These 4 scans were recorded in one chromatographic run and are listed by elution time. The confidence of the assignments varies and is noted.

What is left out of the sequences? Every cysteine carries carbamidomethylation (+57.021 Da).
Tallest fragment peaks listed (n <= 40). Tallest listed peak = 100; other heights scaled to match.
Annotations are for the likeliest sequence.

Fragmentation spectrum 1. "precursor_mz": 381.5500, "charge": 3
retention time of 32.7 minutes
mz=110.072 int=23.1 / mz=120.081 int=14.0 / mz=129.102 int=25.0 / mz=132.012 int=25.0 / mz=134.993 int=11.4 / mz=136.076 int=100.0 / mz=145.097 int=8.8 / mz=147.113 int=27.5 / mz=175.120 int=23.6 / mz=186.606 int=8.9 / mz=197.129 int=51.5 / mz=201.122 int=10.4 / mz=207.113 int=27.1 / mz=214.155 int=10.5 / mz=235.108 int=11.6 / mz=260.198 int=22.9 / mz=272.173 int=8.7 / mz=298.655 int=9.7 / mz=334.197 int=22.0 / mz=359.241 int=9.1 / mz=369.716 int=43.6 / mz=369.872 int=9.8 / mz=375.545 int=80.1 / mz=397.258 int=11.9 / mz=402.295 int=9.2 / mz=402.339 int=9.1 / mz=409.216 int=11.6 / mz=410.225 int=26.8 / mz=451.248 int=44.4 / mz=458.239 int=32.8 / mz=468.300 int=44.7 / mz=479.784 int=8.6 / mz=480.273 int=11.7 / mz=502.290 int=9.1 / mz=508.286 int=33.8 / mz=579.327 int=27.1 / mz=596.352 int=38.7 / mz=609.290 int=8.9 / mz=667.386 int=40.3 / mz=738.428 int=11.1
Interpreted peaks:
y1 147.113
y2 260.198
y3 397.258
y4 468.300
y5 596.352
y6 667.386
y6 2+ 334.197
y7 738.428
y7 2+ 369.716
y8 2+ 451.248
y1-H2O 129.102
y5-NH3 579.327
b4-H2O 458.239
a2 214.155
prec-H2O 3+ 375.545
internal-YA-CO 207.113
internal-YA 235.108
Imm-H 110.072
Imm-Y 136.076
Proposed sequence: QLYAAQAHLK, probability 99%
PTMs: none
Chemical formula: C52H83N15O14
Precursor mass error: +3.3 ppm

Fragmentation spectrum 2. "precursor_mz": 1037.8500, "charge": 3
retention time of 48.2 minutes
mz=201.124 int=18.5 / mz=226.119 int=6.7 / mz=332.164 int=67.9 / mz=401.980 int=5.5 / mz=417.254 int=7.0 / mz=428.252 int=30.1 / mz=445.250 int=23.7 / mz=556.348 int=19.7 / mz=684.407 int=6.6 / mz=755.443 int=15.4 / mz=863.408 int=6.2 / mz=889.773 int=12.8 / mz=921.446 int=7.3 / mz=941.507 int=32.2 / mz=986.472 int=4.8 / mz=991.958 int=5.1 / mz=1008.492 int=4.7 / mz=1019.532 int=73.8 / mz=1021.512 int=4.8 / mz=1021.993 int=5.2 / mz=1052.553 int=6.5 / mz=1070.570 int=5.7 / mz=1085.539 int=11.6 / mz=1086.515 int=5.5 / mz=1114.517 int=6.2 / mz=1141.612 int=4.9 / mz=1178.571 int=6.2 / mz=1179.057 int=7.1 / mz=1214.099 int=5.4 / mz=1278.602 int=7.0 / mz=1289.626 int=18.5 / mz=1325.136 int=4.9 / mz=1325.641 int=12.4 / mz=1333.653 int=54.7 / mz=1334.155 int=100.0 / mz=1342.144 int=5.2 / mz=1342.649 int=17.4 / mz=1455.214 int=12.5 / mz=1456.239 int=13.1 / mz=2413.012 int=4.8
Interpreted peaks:
y4 428.252
y5 556.348
y6 684.407
y7 755.443
y9 941.507
y24 2+ 1334.155
b2 201.124
b3 332.164
b4 445.250
b17 2+ 986.472
b18 2+ 1021.993
b20 2+ 1114.517
b21 2+ 1179.057
b23 2+ 1278.602
b24 2+ 1342.649
b26 2+ 1455.214
y10-NH3 1052.553
y24-H2O 2+ 1325.136
y24-NH3 2+ 1325.641
b24-H2O 2+ 1333.653
a4 417.254
internal-PQ 226.119
Proposed sequence: TVMIPGPQ[Deamidated]LKPEEEYEEAQGEAQKPQLA, probability 60% or TVMIPGPQLKPEEEYEEAQ[Deamidated]GEAQKPQLA, probability 25% or TVMIPGPQLKPEEEYEEAQGEAQKPQLA selected as M+1, probability 5%

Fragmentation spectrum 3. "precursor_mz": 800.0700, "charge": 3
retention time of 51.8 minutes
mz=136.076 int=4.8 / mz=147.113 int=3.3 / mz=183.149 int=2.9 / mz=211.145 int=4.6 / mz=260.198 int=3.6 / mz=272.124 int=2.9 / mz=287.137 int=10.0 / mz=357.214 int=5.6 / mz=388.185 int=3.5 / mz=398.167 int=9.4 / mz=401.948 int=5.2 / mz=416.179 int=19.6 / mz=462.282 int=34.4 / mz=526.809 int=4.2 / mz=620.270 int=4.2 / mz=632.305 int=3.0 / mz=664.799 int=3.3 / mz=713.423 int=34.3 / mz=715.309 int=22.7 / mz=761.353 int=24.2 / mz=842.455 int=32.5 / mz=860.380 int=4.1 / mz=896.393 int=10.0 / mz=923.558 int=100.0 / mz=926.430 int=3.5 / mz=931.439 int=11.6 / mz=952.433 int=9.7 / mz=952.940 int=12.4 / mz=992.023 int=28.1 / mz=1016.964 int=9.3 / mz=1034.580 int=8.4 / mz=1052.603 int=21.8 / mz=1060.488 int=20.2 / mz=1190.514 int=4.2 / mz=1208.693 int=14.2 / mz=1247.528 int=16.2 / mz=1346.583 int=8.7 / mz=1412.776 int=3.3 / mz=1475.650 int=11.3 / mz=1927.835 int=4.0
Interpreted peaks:
y1 147.113
y2 260.198
y6 713.423
y6 2+ 357.214
y8 923.558
y8 2+ 462.282
y9 1052.603
y9 2+ 526.809
y11 1208.693
y15 2+ 842.455
y18 2+ 992.023
b4 287.137
b5 416.179
b8 715.309
b12 1190.514
b13 1247.528
b15 1475.650
y9-H2O 1034.580
b5-H2O 398.167
a5 388.185
internal-PL-CO 183.149
internal-PL 211.145
internal-AAE 272.124
internal-PNTYGV 632.305
Imm-Y 136.076
Proposed sequence: GSAAEPAMPNTYGVEPLPQEVLK, probability 90%
PTMs: none
Chemical formula: C106H168N26O35S
Precursor mass error: -0.2 ppm

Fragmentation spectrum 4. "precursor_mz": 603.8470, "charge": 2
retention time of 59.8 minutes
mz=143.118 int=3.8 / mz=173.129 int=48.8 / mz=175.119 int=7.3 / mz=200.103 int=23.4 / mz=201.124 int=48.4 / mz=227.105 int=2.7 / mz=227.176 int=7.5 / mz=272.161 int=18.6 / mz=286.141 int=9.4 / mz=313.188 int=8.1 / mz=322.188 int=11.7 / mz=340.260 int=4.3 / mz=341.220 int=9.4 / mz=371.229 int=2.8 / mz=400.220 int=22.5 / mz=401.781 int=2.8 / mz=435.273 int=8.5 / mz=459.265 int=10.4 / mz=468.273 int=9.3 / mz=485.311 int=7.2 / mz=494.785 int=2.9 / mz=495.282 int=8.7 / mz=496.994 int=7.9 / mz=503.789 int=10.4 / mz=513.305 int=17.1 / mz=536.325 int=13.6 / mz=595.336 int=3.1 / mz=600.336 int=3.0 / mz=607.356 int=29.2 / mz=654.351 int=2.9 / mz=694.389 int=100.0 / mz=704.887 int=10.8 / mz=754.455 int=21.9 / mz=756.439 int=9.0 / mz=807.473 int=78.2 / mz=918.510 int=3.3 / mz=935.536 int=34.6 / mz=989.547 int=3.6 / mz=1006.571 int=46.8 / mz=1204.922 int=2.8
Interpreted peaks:
y1 175.119
y2 322.188
y3 435.273
y4 536.325
y5 607.356
y6 694.389
y7 807.473
y8 935.536
y8 2+ 468.273
y9 1006.571
y9 2+ 503.789
b2 201.124
b3 272.161
b4 400.220
b5 513.305
b6 600.336
y8-NH3 918.510
y8-H2O 2+ 459.265
y9-NH3 989.547
y9-H2O 2+ 494.785
b7-NH3 654.351
a2 173.129
a5 485.311
prec-NH3 2+ 595.336
internal-AQ 200.103
internal-LAQ 313.188
Proposed sequence: SLAQLSATIFR, probability 99%
PTMs: none
Chemical formula: C54H91N15O16
Precursor mass error: +2.2 ppm

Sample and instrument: The sample comes from Homo sapiens. MS/MS fragmentation: HCD.